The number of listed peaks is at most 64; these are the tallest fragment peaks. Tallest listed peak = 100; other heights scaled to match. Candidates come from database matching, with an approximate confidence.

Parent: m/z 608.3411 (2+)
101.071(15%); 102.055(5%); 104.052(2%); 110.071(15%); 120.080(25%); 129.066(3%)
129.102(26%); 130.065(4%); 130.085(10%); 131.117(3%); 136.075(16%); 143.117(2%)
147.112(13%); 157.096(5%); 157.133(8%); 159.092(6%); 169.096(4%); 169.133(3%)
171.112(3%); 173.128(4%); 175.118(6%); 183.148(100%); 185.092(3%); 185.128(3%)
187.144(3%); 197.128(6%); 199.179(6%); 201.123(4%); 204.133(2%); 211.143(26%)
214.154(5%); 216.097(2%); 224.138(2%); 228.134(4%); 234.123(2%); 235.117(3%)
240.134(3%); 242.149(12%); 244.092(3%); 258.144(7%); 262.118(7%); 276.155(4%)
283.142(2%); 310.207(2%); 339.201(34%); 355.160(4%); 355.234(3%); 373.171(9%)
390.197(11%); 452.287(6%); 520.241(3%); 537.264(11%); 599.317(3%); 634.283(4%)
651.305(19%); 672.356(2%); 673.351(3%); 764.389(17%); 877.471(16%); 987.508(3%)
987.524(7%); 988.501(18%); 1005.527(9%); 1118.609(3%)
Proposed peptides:
#1 PIQLINFNEK	99%
Formula: C56H90N14O16 | Error: +1.4 ppm | Matched intensity: 76% | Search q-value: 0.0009 | Observed mass: 1214.668 Da | Order not shown by the fragments: none
Fragment matches: 183.148: a2; 339.201: b3; 129.102: y1-H2O; 211.143: b2; 120.080: immonium F; 651.305: y5; 988.501: y8-NH3; 764.389: y6; 877.471: y7; 101.071: immonium Q; 147.112: y1; 242.149: IQ internal; 537.264: y4; 390.197: y3; 130.085: y1-NH3; 1005.527: y8; 373.171: y3-NH3; 258.144: y2-H2O; 262.118: NF internal; 987.524: y8-H2O; 452.287: b4; 214.154: IQ-CO internal; 102.055: immonium E; 634.283: y5-NH3; 276.155: y2; 228.134: IN internal; 244.092: NE internal; 355.234: IQL internal; 520.241: y4-NH3; 1118.609: y9; 216.097: NE-CO internal; 234.123: NF-CO internal

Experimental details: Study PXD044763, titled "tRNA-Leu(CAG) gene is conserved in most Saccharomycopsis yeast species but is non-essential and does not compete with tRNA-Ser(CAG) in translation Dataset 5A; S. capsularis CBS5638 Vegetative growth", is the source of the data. Organism of origin: Saccharomycopsis capsularis. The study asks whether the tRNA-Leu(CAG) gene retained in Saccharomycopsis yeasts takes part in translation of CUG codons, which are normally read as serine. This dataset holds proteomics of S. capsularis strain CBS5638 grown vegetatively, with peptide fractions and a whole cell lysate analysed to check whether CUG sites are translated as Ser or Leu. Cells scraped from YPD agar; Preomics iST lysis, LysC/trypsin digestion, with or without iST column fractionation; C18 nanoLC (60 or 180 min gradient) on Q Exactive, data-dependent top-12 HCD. Sample details: strain: CBS5638; material: cells; time: 3 days (vegetative growth); medium: YPD agar. Digest: trypsin. Analysis was carried out on Q Exactive. Fragment peaks have been charge-reduced to 1+ wherever their charge could be determined.